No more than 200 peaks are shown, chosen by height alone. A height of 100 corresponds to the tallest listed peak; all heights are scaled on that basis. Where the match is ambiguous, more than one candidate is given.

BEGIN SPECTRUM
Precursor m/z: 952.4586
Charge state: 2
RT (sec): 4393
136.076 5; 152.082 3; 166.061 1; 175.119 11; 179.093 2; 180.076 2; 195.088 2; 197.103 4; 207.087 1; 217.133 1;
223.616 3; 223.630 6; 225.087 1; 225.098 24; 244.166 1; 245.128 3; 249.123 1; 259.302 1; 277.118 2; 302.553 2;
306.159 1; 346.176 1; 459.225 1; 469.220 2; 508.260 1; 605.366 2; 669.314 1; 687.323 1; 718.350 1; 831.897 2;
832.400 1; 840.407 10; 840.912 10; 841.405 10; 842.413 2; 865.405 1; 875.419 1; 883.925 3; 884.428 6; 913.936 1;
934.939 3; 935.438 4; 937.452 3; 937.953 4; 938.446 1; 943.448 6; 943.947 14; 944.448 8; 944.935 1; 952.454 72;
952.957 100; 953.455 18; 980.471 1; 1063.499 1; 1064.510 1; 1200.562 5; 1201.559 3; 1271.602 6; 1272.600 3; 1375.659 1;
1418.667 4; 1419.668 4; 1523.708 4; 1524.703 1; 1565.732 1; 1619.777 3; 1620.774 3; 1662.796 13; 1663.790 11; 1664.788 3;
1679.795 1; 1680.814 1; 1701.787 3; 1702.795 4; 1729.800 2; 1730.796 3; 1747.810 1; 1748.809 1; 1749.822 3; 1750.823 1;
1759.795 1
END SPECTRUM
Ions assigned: y1+ = 175.119 | y2+ = 306.159 | y13+ = 1679.795 | y13++ = 840.407 | y14++ = 883.925 | b2+ = 225.098 | b4+ = 469.220 | b6+ = 687.323 | b9+ = 1063.499 | b12++ = 718.350 | b14+ = 1729.800 | b14++ = 865.405 | y7-NH3+ = 980.471 | y9-NH3+ = 1200.562 | y12-NH3+ = 1565.732 | y13-NH3+ = 1662.796 | y13-NH3++ = 831.897 | y14-NH3+ = 1749.822 | y14-NH3++ = 875.419 | b2-H2O+ = 207.087 | b6-H2O+ = 669.314 | b11-NH3+ = 1271.602 | b12-NH3+ = 1418.667 | a2+ = 197.103 | a14+ = 1701.787 | precursor-H2O++ = 943.448 | precursor-NH3++ = 943.947 | precursor++ = 952.454 | internal-PF-CO = 217.133 | internal-PF = 245.128 | imm. Y = 136.076 | y13-NH3++ isotope = 832.400 | y13++ isotope = 840.912 | y14++ isotope = 884.428 | precursor-NH3++ isotope = 944.448 | precursor++ isotope = 952.957 | precursor++ 2nd isotope = 953.455 | b9+ isotope = 1064.510 | y9-NH3+ isotope = 1201.559 | b11-NH3+ isotope = 1272.600 | b12-NH3+ isotope = 1419.668 | y13-NH3+ isotope = 1663.790 | y13-NH3+ 2nd isotope = 1664.788 | a14+ isotope = 1702.795 | b14+ isotope = 1730.796 | y14-NH3+ isotope = 1750.823
Assignment: HSPFFAGYRPQFYMR
Conf.: 99%
Elemental formula: C91H122N24O20S
Error: +2.0 ppm
Matched intensity: 83%
Cleavages seen: 8 of 14

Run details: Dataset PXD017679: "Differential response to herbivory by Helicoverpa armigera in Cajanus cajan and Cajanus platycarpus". Species: Cajanus cajan. Experimental condition: material: leaf. The digest was prepared with trypsin. The instrument in this experiment was Q Exactive HF.